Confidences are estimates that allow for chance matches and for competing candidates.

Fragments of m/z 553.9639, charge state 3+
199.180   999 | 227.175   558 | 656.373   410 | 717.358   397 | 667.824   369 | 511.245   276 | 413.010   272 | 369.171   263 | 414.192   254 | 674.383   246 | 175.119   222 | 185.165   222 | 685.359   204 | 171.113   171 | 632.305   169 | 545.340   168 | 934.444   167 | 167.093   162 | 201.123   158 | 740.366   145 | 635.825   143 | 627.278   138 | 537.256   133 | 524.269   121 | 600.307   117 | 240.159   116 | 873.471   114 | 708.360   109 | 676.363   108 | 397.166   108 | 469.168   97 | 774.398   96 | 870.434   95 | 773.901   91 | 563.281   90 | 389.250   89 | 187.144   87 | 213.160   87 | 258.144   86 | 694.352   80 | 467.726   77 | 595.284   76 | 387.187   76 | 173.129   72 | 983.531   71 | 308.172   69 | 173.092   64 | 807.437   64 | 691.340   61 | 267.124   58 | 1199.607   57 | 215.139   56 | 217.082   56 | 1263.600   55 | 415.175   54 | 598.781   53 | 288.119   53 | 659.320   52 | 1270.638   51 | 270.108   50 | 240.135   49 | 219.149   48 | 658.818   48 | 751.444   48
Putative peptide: ILVATDIH[+57.0215]LGFM[+15.9949]EK
P(correct): 0.75
Next best: something else (0.25)
Observed mass: 1658.870 Da
Peak assignments:
199.180	a2
227.175	b2
258.144	y2-H2O
270.108	int. ATD-H2O
288.119	int. ATD
387.187	int. VATD
467.726	y7(2+)
524.269	y8(2+)
563.281	y5-CH4SO
600.307	y10-CH4SO(2+)
627.278	y5
632.305	y10(2+)
635.825	y11-CH4SO(2+)
658.818	y11-H2O(2+)
659.320	y11-H2O(2+) M+1
667.824	y11(2+)
676.363	y6-CH4SO
685.359	y12-CH4SO(2+)
717.358	y12(2+)
740.366	y6
773.901	y13(2+)
774.398	y13(2+) M+1
934.444	y7
983.531	y8-CH4SO
1199.607	y10-CH4SO
1263.600	y10
1270.638	y11-CH4SO

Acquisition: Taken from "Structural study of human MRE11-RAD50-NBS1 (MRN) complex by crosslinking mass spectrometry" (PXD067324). The analysed material came from Homo sapiens. Crosslinking mass spectrometry of purified recombinant human MRE11-RAD50-NBS1 (MRN) complex bound to DNA in the presence of ATM, to support cryo-EM structural models of DNA end sensing. One crosslinked gel sample was injected twice with two stepped collision energy settings. Recorded for this sample: material: purified recombinant MRN complex with ATM and DNA; strain: Expi293F (expression host); treatment: BS3 crosslinking with 80 bp dsDNA, ATP and ATM; extract: in-gel trypsin digest. Peptides were produced with trypsin as the protease. The instrument used was Orbitrap Exploris 480. These are deconvoluted peaks, so an ion of higher charge, the precursor included, can appear at its 1+ m/z.